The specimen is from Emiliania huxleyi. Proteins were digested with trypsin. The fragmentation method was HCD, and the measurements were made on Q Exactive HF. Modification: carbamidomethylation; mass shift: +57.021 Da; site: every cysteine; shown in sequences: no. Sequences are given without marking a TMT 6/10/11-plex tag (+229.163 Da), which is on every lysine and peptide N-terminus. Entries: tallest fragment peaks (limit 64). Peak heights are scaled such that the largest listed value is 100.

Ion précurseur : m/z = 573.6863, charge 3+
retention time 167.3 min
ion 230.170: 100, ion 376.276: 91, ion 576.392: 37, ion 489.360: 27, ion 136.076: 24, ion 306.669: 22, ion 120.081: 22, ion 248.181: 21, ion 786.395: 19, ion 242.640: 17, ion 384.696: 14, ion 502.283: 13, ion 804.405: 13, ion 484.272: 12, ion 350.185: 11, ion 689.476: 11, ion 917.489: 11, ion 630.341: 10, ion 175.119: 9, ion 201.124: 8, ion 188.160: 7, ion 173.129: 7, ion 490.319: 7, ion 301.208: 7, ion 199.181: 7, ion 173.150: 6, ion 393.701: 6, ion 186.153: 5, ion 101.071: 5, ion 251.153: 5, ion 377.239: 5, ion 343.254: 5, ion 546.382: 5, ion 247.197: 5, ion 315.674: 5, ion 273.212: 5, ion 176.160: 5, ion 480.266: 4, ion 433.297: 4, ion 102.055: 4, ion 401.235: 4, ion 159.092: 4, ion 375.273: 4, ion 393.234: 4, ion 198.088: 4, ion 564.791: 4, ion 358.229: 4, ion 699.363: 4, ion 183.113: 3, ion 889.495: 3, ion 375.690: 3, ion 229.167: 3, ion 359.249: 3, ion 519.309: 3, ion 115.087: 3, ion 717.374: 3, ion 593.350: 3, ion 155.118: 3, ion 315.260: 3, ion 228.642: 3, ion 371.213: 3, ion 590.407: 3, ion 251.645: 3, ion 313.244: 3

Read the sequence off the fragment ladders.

The precursor has m/z 573.6863 and charge 3+, which gives a neutral mass of 1718.037 Da.

y fragments, read from the C-terminus, starting with one water and one proton (19.018):
y1 376.276: +357.258 = K(+229.16)
y2 489.360: +113.084 = L/I
y3 576.392: +87.032 = S
y4 689.476: +113.084 = L/I
Subtracting the last y ion from MH+: 1029.57 = an unread stretch

b ions, from the N-terminus, starting at a proton (1.007):
b2 401.235: +400.228 = tentatively G + N, after taking off the terminal +229.16, order unknown
b3 502.283: +101.048 = T
b4 630.341: +128.058 = Q
b5 717.374: +87.033 = S
b6 804.405: +87.031 = S
b7 917.489: +113.084 = L/I

Across the two ladders, b 917.489 to the complement of y 689.476: 113.09 = L/I

From these steps alone: [400.228]TQSSLLLSLK. L stands for leucine or isoleucine, which have the same mass.

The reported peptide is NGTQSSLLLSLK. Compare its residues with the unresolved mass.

[TMT6plex]-NG accounts for the 400.228 gap (calc. 400.227).
Whole peptide: calculated 1718.034 Da, measured 1718.037.

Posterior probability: 0.99
Matched peaks:
* 101.071 = imm(Q)
* 230.170 = whole tag
* 359.249 = y1-17
* 376.276 = y1
* 401.235 = b2
* 484.272 = b3-18
* 489.360 = y2
* 502.283 = b3
* 576.392 = y3
* 630.341 = b4
* 689.476 = y4
* 699.363 = b5-18
* 717.374 = b5
* 786.395 = b6-18
* 804.405 = b6
* 889.495 = a7
* 917.489 = b7